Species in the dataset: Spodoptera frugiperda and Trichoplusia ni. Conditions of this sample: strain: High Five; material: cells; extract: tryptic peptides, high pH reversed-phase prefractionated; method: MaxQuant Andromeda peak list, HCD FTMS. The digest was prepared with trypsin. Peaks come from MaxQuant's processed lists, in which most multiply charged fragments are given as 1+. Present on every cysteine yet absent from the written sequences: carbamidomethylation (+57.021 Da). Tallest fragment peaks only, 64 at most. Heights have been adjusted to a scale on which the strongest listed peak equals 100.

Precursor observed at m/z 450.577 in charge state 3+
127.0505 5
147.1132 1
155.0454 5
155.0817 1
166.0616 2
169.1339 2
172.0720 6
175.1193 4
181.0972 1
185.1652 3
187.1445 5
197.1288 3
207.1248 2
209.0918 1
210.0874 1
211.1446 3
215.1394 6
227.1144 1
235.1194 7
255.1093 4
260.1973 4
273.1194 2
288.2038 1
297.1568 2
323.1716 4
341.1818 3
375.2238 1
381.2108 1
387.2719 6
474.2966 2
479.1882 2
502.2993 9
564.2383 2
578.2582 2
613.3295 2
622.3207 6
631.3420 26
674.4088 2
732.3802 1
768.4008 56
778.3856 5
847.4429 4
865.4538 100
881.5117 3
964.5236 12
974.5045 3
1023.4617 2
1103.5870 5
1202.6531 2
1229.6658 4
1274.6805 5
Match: GNTLVPHEDVIR, 0.99
Calculated monoisotopic mass: 1348.7099 Da
Explained intensity: 79%
Bond coverage: 10 of 11
Protein's organism: Trichoplusia ni
Identified fragments:
127.0505 5 ?
147.1132 1 ?
155.0454 5 b2-NH3
155.0817 1 ?
166.0616 2 ?
169.1339 2 int(VP-CO)
172.0720 6 b2
175.1193 4 y1
181.0972 1 ?
185.1652 3 ?
187.1445 5 int(TL-CO)
197.1288 3 int(VP)
207.1248 2 int(PH-CO)
209.0918 1 ?
210.0874 1 ?
211.1446 3 ?
215.1394 6 int(TL)
227.1144 1 ?
235.1194 7 int(PH)
255.1093 4 b3-H2O
260.1973 4 ?
273.1194 2 b3
288.2038 1 y2
297.1568 2 ?
323.1716 4 ?
341.1818 3 ?
375.2238 1 ?
381.2108 1 ?
387.2719 6 y3
474.2966 2 ?
479.1882 2 int(PHED)
502.2993 9 y4
564.2383 2 ?
578.2582 2 int(PHEDV)
613.3295 2 y5-H2O
622.3207 6 ?
631.3420 26 y5
674.4088 2 ?
732.3802 1 ?
768.4008 56 y6
778.3856 5 ?
847.4429 4 y7-H2O
865.4538 100 y7
881.5117 3 ?
964.5236 12 y8
974.5045 3 ?
1023.4617 2 ?
1103.5870 5 ?
1202.6531 2 ?
1229.6658 4 ?
1274.6805 5 y11-H2O